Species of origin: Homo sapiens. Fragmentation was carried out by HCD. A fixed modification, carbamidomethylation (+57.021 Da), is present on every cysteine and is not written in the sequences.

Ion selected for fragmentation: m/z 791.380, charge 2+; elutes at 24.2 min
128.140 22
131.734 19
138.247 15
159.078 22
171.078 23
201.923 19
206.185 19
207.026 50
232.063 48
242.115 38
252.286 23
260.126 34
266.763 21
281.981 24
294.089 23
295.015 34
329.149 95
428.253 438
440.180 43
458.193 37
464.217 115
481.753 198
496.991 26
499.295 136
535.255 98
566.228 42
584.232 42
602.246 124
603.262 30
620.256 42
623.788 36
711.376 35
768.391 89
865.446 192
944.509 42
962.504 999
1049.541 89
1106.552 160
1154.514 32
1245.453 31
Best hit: SATSEGSPPGPDAPPSK [99%]
Chemical formula: C66H104N18O27
Calculated monoisotopic mass: 1580.7318 Da
Matched intensity: 83%
Cleavages seen: 10 of 16
Order taken from the database: S1-A2, S4-E5, P11-D12, P14-K17
Explained peaks: b2+ (159.078), b3-H2O+ (242.115), b3+ (260.126), b4-H2O+ (329.149), y4+ (428.253), b5-H2O+ (458.193), int(PPGPD) (464.217), y10++ (481.753), y5+ (499.295), int(PPGPDA) (535.255), b7-H2O+ (602.246), b7+ (620.256), y7+ (711.376), y8+ (768.391), y9+ (865.446), y10+ (962.504), y11+ (1049.541), y12+ (1106.552), b13+ (1154.514)